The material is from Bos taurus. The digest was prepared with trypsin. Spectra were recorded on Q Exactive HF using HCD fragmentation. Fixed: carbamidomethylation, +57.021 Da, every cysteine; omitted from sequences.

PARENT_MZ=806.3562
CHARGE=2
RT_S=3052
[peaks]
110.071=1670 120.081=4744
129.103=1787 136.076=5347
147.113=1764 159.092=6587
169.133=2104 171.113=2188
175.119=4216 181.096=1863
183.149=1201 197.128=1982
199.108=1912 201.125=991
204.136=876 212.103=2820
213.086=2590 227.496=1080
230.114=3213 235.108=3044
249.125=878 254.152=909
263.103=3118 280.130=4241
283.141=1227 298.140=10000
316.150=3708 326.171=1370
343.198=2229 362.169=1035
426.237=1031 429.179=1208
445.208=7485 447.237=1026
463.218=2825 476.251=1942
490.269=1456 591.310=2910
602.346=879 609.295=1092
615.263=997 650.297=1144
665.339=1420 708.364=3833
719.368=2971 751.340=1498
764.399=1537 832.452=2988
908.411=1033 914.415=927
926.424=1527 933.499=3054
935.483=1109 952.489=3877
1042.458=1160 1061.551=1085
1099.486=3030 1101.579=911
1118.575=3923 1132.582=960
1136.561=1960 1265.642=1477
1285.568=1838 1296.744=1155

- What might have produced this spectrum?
  YYWGGAYTWDMAK
Estimated probability: 0.90

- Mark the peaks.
  - 129.103: y1-H2O+
- 136.076: imm Y
- 147.113: y1+
- 159.092: imm W
- 201.125: y2-NH3+
- 650.297: y5+
- 751.340: y6+
- 914.415: y7+
- 1042.458: y9+
- 1099.486: y10+
- 1285.568: y11+

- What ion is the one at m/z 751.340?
  m/z: 751.340 | Ion: y6+ | Description: the last 6 residues (TWDMAK), charge 1+